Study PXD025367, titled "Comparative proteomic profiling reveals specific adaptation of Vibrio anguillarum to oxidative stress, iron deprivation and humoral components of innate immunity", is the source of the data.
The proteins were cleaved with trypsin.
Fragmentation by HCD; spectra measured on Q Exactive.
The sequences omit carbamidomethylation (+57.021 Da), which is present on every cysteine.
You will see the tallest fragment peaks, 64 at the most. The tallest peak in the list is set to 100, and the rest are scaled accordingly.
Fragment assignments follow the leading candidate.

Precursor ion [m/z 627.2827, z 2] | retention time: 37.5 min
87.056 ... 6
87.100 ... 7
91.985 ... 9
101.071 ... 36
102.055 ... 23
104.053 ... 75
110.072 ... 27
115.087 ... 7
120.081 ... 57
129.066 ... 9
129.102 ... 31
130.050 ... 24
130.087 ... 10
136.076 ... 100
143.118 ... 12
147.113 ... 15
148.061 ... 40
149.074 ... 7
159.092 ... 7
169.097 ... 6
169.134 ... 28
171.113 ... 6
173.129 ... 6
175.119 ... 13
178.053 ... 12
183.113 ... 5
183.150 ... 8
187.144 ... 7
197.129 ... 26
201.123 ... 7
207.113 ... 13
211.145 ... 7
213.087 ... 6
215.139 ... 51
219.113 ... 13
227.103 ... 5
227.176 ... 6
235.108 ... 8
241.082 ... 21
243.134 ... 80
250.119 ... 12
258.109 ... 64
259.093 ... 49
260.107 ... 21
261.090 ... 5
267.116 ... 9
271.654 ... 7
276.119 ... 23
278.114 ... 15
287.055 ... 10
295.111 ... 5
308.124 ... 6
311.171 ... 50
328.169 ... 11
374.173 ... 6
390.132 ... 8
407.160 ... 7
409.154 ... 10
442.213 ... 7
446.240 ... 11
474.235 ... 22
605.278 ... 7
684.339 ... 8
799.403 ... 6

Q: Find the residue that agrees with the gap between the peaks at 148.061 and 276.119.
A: A difference of 128.058 is observed; it matches glutamine (Q), residue mass 128.059.

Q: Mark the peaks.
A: 148.06 y_1 +E, 276.12 y_2 +Q, 407.16 y_3 +M, 243.13 b_2 +IE, 374.17 b_3 +M, 684.34 b_6 +PVN, 130.05 y_1-H2O, 258.11 y_2-H2O, 259.09 y_2-NH3, 390.13 y_3-NH3, 215.14 a_2, 169.13 internal-PV-CO, 197.13 internal-PV, 250.12 internal-NY-CO, 260.11 internal-MQ, 261.09 internal-EM, 267.12 internal-YM-CO, 278.11 internal-NY, 295.11 internal-YM, 311.17 internal-PVN, 328.17 internal-MPV, 409.15 internal-NYM, 442.21 internal-MPVN, 474.24 internal-PVNY, 605.28 internal-PVNYM, 87.06 imm. N, 101.07 imm. Q, 102.06 imm. E, 104.05 imm. M, 136.08 imm. Y

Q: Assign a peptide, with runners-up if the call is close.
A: IEMPVNYMQE
Match probability: 0.99

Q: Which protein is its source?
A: Malate dehydrogenase (EAY46_19580, A0ABR9Z9Z2), residues 416 to 425 (not unique: other genes encoding it, 1).

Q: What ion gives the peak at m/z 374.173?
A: mz=374.173; ion=b_3; description=the first 3 residues (IEM), charge 1+

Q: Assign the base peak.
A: The ion observed at m/z 136.076 is imm. Y. It represents the immonium ion of tyrosine.

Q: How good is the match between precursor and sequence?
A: +3.2 ppm, based on a calculated m/z of 627.2807.